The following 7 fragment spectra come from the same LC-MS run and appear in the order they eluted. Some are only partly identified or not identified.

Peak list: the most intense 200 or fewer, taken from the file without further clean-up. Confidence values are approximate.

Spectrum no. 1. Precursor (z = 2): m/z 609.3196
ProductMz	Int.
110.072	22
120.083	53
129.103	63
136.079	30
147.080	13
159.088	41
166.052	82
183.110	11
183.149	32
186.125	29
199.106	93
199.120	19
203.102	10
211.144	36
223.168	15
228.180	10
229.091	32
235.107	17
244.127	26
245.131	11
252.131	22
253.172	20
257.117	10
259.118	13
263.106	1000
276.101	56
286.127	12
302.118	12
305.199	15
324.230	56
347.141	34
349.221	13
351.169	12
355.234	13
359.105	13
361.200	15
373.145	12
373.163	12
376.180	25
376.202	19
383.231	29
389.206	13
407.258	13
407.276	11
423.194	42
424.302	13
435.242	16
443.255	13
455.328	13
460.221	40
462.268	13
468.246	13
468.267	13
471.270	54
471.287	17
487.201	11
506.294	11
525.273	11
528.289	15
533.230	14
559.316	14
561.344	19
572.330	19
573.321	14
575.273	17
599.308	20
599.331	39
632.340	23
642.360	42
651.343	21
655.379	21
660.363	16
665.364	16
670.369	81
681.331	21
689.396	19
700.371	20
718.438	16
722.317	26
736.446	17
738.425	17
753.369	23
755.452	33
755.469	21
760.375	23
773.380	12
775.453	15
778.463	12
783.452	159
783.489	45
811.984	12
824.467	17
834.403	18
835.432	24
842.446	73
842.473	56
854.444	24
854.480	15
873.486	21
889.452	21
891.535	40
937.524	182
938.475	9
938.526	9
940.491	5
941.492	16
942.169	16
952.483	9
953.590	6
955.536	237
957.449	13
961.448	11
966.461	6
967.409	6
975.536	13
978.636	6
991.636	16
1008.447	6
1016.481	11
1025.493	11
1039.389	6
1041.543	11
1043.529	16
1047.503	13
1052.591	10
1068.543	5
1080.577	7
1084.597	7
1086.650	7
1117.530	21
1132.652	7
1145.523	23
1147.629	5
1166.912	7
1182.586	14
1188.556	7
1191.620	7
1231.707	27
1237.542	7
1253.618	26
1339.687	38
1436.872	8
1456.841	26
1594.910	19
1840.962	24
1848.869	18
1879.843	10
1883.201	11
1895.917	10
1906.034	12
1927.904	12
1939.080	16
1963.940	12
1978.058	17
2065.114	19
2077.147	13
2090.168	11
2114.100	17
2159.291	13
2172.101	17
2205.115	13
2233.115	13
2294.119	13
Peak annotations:
mz,ion
166.052,y1
263.106,y2
376.180,y3
957.449,y8
471.287,b4
842.446,b7
955.536,b8
1052.591,b9
199.106,y2-64
824.467,b7-18
937.524,b8-18
183.149,internal-LP-28
211.144,internal-LP
324.230,internal-LPL
110.072,immonium H
120.083,immonium F
938.526,b8-18 iso1
Suggested sequence: FLPLSHFLPM(+15.99) - 0.35
Precursor neutral mass: 1216.625 Da

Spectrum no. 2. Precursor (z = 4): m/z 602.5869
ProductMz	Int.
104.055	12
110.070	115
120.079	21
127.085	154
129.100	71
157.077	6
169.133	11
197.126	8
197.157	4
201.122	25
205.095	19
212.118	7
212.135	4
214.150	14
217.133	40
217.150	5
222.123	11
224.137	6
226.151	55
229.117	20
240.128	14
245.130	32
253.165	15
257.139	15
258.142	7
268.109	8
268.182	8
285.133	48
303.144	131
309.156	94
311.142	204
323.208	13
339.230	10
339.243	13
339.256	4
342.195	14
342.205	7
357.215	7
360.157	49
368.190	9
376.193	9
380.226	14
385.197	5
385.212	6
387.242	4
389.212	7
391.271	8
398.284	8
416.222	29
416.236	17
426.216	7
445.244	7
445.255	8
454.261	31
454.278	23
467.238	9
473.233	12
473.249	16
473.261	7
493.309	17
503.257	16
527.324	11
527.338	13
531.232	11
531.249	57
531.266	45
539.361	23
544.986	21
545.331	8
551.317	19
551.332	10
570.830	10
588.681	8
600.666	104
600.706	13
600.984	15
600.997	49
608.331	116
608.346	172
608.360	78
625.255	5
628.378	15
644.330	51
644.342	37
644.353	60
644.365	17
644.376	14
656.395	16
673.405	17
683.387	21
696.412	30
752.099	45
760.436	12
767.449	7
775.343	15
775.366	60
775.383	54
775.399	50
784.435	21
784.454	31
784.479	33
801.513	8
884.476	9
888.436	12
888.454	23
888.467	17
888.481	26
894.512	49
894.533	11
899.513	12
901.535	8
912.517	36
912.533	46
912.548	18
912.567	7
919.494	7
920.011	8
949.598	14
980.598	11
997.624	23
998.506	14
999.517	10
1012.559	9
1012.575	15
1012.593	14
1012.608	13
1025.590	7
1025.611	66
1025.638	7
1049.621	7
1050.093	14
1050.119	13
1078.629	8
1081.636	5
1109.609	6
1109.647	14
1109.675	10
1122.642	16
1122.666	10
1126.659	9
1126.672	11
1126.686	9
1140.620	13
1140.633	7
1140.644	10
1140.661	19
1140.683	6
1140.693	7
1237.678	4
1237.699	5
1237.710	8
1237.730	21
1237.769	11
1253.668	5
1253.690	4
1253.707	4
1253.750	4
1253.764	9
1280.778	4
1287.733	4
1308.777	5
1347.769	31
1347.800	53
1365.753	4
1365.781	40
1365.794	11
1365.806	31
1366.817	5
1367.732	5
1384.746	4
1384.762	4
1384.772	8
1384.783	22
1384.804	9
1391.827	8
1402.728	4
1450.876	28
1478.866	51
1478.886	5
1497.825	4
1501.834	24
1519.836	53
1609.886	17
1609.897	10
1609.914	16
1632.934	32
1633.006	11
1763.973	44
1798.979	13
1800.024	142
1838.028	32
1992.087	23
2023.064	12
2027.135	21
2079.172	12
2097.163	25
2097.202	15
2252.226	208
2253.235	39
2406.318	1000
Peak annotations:
mz,ion
303.144,y2
416.236,y3
531.249,y4
644.342,y5
775.383,y6
888.467,y7
1402.728,y11
1800.024,y14
600.666,y14^3
1078.629,y17^2
380.226,b4
493.309,b5
608.346,b6
1391.827,b12
696.412,b12^2
1519.836,b13
760.436,b13^2
1632.934,b14
544.986,b14^3
1763.973,b15
588.681,b15^3
1992.087,b17
2252.226,b19
1126.659,b19^2
285.133,y2-18
998.506,y8-18
1501.834,b13-18
127.085,a2
224.137,a3
323.208,internal-PPK
339.243,internal-PKL
342.205,internal-LDI
357.215,internal-KLD
360.157,internal-MID
398.284,internal-IRK
454.261,internal-PKLD
473.249,internal-IMID
527.324,internal-IRKE
551.317,internal-PPKLD
104.055,immonium M
110.070,immonium H
120.079,immonium F
600.997,y14^3 iso1
999.517,y8-18 iso1
2253.235,b19 iso1
Suggested sequence: GPPKLDIRKEEKQIMIDIFH - 0.99
Modifications: none; Error: +3.8 ppm; Bonds covered: 13 of 19; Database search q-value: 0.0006; Protein match: Interferon gamma receptor 1 (IFNGR1, P15260); Position in protein: 128-147; Protein's organism: Homo sapiens; Precursor neutral mass: 2406.318 Da

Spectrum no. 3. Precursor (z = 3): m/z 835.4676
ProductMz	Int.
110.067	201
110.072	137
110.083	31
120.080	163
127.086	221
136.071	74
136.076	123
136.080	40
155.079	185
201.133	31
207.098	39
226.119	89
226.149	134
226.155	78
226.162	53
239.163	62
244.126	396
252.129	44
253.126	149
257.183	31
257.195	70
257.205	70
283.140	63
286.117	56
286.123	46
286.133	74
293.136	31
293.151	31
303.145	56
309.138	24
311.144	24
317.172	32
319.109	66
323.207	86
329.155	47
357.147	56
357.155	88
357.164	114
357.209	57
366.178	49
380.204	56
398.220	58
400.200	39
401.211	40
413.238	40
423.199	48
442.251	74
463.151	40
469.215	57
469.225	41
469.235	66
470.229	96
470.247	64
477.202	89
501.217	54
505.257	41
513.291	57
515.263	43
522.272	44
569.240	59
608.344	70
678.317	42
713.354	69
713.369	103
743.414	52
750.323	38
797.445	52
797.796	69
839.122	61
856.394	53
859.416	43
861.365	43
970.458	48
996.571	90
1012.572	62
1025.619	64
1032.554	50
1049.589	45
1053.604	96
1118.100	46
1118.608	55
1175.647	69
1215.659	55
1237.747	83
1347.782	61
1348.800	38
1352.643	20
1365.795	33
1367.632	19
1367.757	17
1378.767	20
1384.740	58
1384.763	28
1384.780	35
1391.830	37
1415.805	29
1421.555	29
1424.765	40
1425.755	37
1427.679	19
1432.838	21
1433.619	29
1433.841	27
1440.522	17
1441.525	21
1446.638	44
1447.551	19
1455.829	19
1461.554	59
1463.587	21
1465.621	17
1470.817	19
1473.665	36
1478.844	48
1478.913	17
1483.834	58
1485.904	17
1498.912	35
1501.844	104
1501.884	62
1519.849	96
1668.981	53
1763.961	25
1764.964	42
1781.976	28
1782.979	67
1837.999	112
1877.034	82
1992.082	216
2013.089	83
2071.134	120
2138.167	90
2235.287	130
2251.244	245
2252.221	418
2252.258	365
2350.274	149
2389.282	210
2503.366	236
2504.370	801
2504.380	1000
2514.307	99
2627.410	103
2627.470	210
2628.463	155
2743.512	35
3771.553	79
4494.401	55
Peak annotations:
mz,ion
253.126,y2
400.200,y3
513.291,y4
2350.274,y19
1175.647,y19^2
155.079,b2
252.129,b3
608.344,b6
1391.830,b12
1519.849,b13
1763.961,b15
1877.034,b16
1992.082,b17
996.571,b17^2
2252.221,b19
2389.282,b20
1215.659,y20-17^2
1501.844,b13-18
1118.100,b19-17^2
127.086,a2
2504.370,prec
323.207,internal-PPK
357.209,internal-KLD
398.220,internal-IFH
110.072,immonium H
120.080,immonium F
1118.608,b19-17^2 iso1
1764.964,b15 iso1
Suggested sequence: GPPKLDIRKEEKQIMIDIFHP - 0.90
Modifications: none; Error: +7.5 ppm; Bonds covered: 11 of 20; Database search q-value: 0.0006; Protein match: Interferon gamma receptor 1 (IFNGR1, P15260); Position in protein: 128-148; Protein's organism: Homo sapiens; Precursor neutral mass: 2503.381 Da

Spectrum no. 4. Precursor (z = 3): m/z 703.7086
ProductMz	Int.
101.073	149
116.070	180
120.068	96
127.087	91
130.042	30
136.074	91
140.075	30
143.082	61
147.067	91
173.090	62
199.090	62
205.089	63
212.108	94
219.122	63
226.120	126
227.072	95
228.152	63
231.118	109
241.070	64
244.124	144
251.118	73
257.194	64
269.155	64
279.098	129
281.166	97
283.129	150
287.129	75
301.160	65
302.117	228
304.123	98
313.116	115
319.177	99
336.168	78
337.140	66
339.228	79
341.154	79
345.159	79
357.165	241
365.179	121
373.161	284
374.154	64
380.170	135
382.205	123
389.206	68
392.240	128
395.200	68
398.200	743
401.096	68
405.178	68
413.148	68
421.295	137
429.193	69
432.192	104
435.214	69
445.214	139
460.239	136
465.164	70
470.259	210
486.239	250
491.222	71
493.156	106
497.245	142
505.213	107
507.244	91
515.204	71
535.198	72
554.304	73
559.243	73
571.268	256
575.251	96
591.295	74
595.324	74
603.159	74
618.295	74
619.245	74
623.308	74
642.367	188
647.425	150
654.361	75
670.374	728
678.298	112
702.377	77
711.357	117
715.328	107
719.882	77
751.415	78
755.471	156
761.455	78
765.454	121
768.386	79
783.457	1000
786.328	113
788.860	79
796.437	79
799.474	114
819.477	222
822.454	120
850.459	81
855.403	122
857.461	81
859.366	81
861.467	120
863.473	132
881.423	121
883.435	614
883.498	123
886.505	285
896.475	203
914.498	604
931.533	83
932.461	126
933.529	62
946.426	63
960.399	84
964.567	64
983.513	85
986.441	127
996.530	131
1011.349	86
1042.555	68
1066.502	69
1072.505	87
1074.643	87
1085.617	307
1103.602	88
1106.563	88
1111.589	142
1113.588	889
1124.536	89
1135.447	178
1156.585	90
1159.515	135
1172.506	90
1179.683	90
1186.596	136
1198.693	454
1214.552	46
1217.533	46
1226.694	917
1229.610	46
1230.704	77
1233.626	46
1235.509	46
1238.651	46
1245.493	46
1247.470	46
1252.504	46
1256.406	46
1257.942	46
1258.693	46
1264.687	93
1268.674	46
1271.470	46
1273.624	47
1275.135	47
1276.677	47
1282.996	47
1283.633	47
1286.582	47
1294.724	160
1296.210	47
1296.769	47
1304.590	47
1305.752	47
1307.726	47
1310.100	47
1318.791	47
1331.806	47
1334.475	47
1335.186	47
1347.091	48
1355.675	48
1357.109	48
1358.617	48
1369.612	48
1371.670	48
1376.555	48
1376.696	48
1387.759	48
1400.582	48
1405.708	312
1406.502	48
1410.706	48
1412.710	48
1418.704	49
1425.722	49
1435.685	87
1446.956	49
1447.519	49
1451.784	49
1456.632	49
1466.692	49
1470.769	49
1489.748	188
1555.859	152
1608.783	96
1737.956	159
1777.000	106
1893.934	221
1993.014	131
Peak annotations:
mz,ion
116.070,y1
173.090,y2
301.160,y3
398.200,y4
883.435,y9
996.530,y10
460.239,b4
670.374,b6
783.457,b7
392.240,b7^2
914.498,b8
1042.555,b9
1113.588,b10
1226.694,b11
1470.769,b13
765.454,b7-18
896.475,b8-18
1305.752,b12-18
755.471,a7
886.505,a8
1198.693,a11
302.117,internal-PM(+15.99)G
373.161,internal-PM(+15.99)GA
486.239,internal-PM(+15.99)GAL
654.361,internal-PLLMQA
101.073,immonium Q
Suggested sequence: RMATPLLMQALPM(+15.99)GALPQGP - 0.90
Modifications: oxidation on M13; Error: +4.5 ppm; Bonds covered: 12 of 19; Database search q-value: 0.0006; Protein match: HLA class II histocompatibility antigen gamma chain (CD74, P04233); Position in protein: 108-127; Protein's organism: Homo sapiens; Precursor neutral mass: 2108.104 Da

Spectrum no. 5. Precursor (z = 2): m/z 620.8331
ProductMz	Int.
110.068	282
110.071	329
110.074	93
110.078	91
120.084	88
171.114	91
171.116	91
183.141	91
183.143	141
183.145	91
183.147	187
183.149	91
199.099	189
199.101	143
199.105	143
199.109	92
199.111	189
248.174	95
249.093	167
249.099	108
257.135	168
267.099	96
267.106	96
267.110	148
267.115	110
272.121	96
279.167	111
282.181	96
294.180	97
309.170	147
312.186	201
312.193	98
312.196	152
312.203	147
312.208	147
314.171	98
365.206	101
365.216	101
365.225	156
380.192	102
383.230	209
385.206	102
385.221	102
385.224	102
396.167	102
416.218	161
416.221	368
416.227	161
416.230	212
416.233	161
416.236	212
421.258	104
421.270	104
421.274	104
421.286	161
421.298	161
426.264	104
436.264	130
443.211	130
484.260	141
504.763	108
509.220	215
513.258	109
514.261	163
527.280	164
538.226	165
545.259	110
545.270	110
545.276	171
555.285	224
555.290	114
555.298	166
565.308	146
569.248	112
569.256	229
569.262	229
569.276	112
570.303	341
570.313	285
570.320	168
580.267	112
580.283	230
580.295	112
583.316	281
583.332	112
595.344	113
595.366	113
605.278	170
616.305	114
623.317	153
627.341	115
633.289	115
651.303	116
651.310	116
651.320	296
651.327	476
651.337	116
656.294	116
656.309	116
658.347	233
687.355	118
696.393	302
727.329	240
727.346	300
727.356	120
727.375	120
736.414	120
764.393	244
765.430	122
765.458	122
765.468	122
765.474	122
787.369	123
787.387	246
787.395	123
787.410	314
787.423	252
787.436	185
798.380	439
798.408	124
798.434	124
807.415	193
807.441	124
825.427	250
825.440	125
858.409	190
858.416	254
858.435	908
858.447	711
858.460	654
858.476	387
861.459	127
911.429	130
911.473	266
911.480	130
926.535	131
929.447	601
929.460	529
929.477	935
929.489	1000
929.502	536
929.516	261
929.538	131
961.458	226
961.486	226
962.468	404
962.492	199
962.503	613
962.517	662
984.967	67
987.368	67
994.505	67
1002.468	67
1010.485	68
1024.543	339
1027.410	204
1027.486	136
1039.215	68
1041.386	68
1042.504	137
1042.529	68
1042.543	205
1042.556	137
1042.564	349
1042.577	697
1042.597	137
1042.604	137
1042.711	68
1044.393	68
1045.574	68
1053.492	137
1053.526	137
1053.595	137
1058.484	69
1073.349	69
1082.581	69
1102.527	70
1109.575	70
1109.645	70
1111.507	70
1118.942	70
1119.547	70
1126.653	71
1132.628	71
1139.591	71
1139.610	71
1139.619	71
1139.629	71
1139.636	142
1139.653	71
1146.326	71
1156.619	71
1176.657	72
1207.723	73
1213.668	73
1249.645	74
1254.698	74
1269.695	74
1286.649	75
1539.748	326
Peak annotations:
mz,ion
279.167,y2
416.230,y3
545.276,y4
658.347,y5
787.387,y6
858.435,y7
929.477,y8
1042.556,y9
1139.636,y10
570.313,y10^2
199.105,b2
312.196,b3
383.230,b4
583.316,b6
696.393,b7
825.440,b8
962.503,b9
1109.575,b10
555.285,b10^2
385.206,y6-18^2
911.473,y8-18
1024.543,y9-18
294.180,b3-18
365.225,b4-18
436.264,b5-18
565.308,b6-18
807.415,b8-18
171.114,a2
272.121,internal-AAE
282.181,internal-PIA
314.171,internal-AEI
380.192,internal-IEH
443.211,internal-AEIE
595.344,internal-PIAAEI
110.071,immonium H
120.084,immonium F
Suggested sequence: TPIAAEIEHFI - 0.99
Modifications: none; Error: +1.4 ppm; Bonds covered: 10 of 10; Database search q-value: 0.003; Precursor neutral mass: 1239.652 Da

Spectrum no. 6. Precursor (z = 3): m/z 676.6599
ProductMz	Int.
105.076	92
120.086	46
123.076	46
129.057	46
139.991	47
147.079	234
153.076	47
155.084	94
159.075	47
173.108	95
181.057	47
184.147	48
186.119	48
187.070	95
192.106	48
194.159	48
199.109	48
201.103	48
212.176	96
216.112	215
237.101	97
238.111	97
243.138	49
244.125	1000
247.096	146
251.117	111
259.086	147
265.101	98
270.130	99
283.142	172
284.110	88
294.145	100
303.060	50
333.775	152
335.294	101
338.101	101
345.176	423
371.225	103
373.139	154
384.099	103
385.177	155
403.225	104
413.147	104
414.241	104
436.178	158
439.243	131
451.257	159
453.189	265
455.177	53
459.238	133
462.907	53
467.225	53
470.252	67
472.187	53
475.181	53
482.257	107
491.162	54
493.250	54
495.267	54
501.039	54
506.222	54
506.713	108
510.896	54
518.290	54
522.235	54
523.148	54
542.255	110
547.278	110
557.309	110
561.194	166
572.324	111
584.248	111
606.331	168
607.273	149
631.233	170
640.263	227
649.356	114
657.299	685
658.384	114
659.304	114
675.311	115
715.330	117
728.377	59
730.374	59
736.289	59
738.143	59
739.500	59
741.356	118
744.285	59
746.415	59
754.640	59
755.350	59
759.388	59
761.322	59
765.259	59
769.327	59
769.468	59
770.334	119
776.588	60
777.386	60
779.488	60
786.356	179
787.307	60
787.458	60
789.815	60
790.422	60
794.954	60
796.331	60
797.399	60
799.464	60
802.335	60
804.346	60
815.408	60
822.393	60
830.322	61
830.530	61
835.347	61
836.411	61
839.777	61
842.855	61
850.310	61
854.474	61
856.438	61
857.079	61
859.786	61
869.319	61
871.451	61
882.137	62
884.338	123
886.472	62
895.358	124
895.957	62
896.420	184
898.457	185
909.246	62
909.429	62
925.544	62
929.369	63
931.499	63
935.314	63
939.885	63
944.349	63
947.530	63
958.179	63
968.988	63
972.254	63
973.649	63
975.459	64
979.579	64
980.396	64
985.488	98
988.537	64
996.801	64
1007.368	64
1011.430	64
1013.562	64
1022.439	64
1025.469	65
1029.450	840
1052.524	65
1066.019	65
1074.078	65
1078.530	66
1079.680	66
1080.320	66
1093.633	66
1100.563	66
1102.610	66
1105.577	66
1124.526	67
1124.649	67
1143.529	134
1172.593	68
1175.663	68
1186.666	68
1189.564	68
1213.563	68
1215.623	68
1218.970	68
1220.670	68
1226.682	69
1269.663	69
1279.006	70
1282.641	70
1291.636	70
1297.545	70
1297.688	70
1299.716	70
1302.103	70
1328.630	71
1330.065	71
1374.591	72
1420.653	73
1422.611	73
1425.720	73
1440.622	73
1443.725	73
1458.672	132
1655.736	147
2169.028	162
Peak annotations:
mz,ion
147.079,y1
244.125,y2
345.176,y3
815.408,y7
886.472,y8
657.299,b5
786.356,b6
1029.450,b8
1213.563,b10
1328.630,b11
797.399,y7-18
413.147,b3-17
640.263,b5-17
769.327,b6-17
896.420,b7-18
1011.430,b8-18
1124.526,b9-18
1440.622,b12-17
373.139,internal-EQD
Suggested sequence: QWDQVEQDLADELITPQ - 0.90
Modifications: none; Error: +4.7 ppm; Bonds covered: 9 of 16; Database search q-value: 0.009; Protein match: N-acetylglucosamine-1-phosphotransferase subunit gamma (GNPTG, Q9UJJ9); Position in protein: 187-203; Protein's organism: Homo sapiens; Precursor neutral mass: 2026.958 Da

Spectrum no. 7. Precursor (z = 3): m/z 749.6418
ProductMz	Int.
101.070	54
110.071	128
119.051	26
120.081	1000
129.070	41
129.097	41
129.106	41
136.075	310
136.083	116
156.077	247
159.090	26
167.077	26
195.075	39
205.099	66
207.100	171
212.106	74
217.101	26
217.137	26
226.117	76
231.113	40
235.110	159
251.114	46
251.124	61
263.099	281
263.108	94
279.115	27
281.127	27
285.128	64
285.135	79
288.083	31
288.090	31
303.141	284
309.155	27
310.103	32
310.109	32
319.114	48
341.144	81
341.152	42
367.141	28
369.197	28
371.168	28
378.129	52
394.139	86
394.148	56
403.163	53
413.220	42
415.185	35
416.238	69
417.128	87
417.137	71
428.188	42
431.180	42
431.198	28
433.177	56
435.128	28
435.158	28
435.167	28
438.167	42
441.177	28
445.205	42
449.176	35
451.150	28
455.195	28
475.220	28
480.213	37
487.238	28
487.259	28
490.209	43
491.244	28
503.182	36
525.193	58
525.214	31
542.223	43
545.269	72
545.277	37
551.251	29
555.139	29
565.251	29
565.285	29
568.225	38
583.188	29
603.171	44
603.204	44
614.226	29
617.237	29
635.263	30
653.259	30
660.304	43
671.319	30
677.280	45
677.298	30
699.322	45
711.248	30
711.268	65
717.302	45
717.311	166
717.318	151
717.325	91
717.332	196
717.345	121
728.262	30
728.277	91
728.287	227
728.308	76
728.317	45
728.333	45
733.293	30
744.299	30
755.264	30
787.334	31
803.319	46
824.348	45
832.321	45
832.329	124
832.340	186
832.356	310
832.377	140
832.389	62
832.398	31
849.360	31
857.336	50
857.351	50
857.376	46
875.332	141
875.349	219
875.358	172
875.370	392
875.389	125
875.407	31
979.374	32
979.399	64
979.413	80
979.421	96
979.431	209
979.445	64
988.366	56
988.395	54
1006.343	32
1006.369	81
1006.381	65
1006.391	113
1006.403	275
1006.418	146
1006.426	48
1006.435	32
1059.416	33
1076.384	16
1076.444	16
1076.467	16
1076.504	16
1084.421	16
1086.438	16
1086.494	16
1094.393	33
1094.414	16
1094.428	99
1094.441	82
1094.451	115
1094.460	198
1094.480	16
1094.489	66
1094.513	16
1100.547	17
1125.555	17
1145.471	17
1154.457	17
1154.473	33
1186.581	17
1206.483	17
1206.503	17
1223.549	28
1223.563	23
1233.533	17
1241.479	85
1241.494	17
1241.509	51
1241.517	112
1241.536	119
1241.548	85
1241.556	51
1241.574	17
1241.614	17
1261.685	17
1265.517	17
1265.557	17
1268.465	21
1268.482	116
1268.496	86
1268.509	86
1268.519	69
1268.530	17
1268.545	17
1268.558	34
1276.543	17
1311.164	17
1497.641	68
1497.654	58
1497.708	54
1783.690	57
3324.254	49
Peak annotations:
mz,ion
156.077,y1
303.141,y2
545.269,y4
660.304,y5
717.318,y6
832.340,y7
979.413,y8
490.209,y8^2
1094.441,y9
1241.509,y10
212.106,b2
455.195,b4
542.223,b5
728.287,b7
875.349,b8
1006.391,b9
1268.482,b11
285.135,y2-18
1076.444,y9-18
195.075,b2-17
310.103,b3-17
438.167,b4-17
525.193,b5-17
711.268,b7-17
857.336,b8-18
988.395,b9-18
288.083,internal-DGD
341.144,internal-PDQ
378.129,internal-DFD
394.139,internal-MFD
415.185,internal-GDEI
417.128,internal-DGDE
101.070,immonium Q
110.071,immonium H
120.081,immonium F
Suggested sequence: NPDQSGEFMFDFDGDEIFH - 0.99
Modifications: none; Error: +6.1 ppm; Bonds covered: 14 of 18; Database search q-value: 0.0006; Protein match: HLA class II histocompatibility antigen, DR alpha chain (HLA-DRA, P01903); Position in protein: 40-58; Protein's organism: Homo sapiens; Precursor neutral mass: 2245.904 Da

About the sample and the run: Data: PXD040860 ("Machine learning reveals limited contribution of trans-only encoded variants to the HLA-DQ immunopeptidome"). The sample was taken from Homo sapiens. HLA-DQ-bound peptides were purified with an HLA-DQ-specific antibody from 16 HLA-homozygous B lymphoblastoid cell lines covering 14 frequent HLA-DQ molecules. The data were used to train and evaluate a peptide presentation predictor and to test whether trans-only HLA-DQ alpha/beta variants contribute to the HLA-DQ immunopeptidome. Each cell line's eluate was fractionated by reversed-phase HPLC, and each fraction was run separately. Conditions of this sample: run type: fraction series; strain: IHW09023; material: HLA-homozygous B lymphoblastoid cells; medium: RPMI with 15% fetal bovine serum and sodium pyruvate; extract: HLA-DQ-bound peptides (SPVL3 antibody affinity eluate); fraction: RP-HPLC fraction 26. The peptides were not produced by a protease digestion step. Instrument used: TripleTOF 5600.